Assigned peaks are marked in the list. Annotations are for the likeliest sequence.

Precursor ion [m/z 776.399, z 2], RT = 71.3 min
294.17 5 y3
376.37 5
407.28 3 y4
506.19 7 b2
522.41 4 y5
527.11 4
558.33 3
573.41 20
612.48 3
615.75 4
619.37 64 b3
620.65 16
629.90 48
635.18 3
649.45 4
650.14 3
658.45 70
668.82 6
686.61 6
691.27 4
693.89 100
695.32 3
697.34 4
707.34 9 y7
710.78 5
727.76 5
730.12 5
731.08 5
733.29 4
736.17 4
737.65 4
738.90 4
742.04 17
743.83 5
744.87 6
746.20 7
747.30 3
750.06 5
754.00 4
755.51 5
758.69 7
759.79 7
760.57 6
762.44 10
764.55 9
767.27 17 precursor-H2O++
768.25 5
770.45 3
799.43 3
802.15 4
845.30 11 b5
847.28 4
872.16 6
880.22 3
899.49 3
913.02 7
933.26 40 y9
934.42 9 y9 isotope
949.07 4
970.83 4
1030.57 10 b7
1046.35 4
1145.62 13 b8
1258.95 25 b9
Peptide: [TMT6plex]-EFLPEGQDIGAF
Posterior probability: 99%
Next best: -
Modified residues: a TMT 6/10/11-plex tag on the N-terminus
Formula: C69[13C]4H107N14[15N]O22
Matched intensity: 31%
Source protein: Eukaryotic translation initiation factor 4 gamma 1 (EIF4G1, Q04637)
Location: 1405-1416
Taxon: Homo sapiens
Measured neutral mass: 1550.783 Da
Peptide ends: one end was not made by the enzyme

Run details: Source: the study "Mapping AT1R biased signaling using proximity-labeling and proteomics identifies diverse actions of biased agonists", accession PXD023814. In terms of species, the sample is from Homo sapiens. Sample details: material: cells (streptavidin-enriched proximity-labeled proteins); genotype: doxycycline-inducible AT1R-APEX overexpression; extract: biotin-streptavidin enrichment; method: TMT multiplexed labeling, Orbitrap. Enzymatic digestion was performed using trypsin. The spectra were recorded with CID fragmentation. Fragment tolerance: 0.5 m/z.